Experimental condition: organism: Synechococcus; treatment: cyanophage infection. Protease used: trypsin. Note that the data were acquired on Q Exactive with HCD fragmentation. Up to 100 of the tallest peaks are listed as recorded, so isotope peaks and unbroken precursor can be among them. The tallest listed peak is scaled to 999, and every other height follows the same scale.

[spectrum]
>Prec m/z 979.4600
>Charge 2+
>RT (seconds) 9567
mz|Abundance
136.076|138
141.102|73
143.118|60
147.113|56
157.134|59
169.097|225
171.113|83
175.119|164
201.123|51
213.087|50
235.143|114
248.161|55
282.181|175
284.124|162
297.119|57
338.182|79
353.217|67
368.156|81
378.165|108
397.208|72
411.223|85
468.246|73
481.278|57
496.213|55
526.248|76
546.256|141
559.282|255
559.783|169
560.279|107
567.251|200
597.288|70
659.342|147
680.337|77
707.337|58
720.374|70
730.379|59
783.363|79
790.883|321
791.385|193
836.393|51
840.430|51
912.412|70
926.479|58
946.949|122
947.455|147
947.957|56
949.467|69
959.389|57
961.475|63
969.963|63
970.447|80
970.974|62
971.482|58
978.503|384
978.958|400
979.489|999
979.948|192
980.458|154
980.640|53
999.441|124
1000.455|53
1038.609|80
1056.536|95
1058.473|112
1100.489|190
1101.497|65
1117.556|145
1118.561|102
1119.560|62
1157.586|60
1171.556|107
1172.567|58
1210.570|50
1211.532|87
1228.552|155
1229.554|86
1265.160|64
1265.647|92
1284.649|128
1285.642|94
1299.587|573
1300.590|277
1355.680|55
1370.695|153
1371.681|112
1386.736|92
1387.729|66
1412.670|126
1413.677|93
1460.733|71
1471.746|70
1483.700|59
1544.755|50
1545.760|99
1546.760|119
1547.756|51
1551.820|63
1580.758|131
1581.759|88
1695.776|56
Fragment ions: y1 (147.113) | y2 (248.161) | y3 (411.223) | y4 (526.248) | y5 (597.288) | y6 (783.363) | y7 (912.412) | y8 (999.441) | y9 (1100.489) | y10 (1228.552) | y11 (1299.587) | y12 (1412.670) | y13 (1483.700) | y14 (1580.758) | y14(2+) (790.883) | y15 (1695.776) | b3 (378.165) | b5 (546.256) | b6 (659.342) | b7 (730.379) | y10-17 (1211.532) | b8-18 (840.430) | a2 (235.143) | prec-18(2+) (970.447) | PAI internal (282.181) | DPA internal (284.124) | PAIA internal (353.217) | DPAI internal (397.208) | PAIAQ internal (481.278) | Imm-Y (136.076) | y14(2+) iso1 (791.385) | y8 iso1 (1000.455) | y9 iso1 (1101.497) | y10 iso1 (1229.554) | y11 iso1 (1300.590) | y12 iso1 (1413.677) | y14 iso1 (1581.759)
Best candidate: VYDPAIAQTSEWADYTK (near certain)
PTMs: none
Elemental formula: C89H128N20O30
Calculated mass: 1956.9105 Da
Mass error: -2.6 ppm
Explained intensity: 38%
Cleavages seen: 15 of 16
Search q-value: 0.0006
Precursor neutral mass: 1956.905 Da